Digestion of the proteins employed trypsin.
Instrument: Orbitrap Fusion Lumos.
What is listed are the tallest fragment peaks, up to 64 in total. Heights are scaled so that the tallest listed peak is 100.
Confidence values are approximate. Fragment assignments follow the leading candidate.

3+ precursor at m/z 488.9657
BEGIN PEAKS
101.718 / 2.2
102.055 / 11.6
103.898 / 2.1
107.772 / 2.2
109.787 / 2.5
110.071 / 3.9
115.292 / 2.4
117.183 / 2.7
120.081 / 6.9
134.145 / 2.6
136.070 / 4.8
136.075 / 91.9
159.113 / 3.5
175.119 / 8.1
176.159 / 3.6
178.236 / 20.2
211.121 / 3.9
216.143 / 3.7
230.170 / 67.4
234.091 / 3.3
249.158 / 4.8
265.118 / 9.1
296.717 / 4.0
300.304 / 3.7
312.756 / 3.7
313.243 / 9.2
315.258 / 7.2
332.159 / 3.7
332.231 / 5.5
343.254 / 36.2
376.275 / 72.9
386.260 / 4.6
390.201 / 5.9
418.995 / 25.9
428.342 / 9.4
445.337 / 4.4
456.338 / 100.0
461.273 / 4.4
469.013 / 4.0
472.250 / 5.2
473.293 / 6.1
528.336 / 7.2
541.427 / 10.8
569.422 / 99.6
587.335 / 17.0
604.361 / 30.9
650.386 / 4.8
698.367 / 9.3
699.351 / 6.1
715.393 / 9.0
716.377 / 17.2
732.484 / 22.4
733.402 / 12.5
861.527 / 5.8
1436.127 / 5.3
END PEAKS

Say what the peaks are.
376.275: y1 +K[TMT6plex]
604.361: y3 +NN
733.402: y4 +E
343.254: b1 +[TMT6plex]-L
456.338: b2 +L
569.422: b3 +I
732.484: b4 +Y
861.527: b5 +E
473.293: y2-NH3
587.335: y3-NH3
715.393: y4-H2O
716.377: y4-NH3
315.258: a1
428.342: a2
541.427: a3
102.055: E immonium
136.075: Y immonium
230.170: tag ion

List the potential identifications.
[TMT6plex]-LLIYENNK[TMT6plex] - 0.99